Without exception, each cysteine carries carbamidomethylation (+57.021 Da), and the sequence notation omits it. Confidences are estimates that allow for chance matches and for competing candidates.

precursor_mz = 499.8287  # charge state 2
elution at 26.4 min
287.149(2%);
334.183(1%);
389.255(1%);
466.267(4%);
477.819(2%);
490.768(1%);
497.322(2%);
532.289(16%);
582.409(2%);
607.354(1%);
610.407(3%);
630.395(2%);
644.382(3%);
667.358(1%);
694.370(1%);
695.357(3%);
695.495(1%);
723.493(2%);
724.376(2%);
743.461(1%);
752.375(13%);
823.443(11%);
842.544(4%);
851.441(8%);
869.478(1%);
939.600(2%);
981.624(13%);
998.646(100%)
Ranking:
#1 RVLQILTR [90%]
Elemental formula: C44H83N15O11 | Monoisotopic mass: 997.6396 Da | Intensity explained: 58% | Bonds covered: 5 of 7 | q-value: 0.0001 | Protein: Chaperone protein ClpB (clpB, A0A1J7CHJ3) | Neutral mass: 997.643 Da | Order not shown by the fragments: V2-L3, T7-R8
Interpreted peaks: 389.26 is y3, 497.32 is b4, 582.41 is a5, 610.41 is b5, 630.40 is y5, 695.50 is a6, 723.49 is b6, 842.54 is y7, 998.65 is p

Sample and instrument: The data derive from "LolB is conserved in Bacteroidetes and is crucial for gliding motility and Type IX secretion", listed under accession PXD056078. The sample under study is from Flavobacterium johnsoniae. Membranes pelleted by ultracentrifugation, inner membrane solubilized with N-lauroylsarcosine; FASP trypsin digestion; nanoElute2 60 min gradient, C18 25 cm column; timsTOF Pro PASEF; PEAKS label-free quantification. Peptides were generated by digestion with trypsin. MS used: timsTOF Pro.